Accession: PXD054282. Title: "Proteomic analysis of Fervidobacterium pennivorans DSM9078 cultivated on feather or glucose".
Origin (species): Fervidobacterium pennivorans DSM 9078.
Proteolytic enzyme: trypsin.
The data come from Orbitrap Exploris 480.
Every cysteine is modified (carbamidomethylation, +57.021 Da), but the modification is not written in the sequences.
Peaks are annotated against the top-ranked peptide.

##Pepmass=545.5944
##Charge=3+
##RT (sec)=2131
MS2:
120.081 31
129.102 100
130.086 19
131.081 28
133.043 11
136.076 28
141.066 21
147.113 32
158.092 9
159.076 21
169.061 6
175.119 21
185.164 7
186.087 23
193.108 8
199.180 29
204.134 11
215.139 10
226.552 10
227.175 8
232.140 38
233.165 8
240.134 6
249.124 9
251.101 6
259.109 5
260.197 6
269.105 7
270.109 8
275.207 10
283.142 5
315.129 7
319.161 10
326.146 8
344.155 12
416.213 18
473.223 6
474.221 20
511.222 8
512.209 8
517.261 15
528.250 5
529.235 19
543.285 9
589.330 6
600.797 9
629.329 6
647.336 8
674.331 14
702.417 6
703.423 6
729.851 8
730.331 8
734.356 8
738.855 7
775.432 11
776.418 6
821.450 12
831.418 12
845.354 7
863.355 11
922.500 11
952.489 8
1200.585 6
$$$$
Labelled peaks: y1-H2O 129.102, y1 147.113, immonium F 120.081, a2 131.081, immonium Y 136.076, b2-H2O 141.066, b2 159.076, y1-NH3 130.086, y10²⁺ 674.331, y7 922.500, y6 775.432, y2 275.207, y9²⁺ 600.797, y8²⁺ 543.285, y5 647.336, b3-H2O 270.109, y11-H2O²⁺ 729.851, y11²⁺ 738.855, y5-H2O 629.329, y9 1200.585
Putative peptide: GTEFN[Deamidated]YFKENEKK (99%)
Chemical formula: C74H107N17O25
Error: -0.6 ppm
Backbone bonds with an ion: 9 of 12
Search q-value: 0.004
Observed mass: 1633.761 Da
Order not shown by the fragments: G1-T2, E9-E11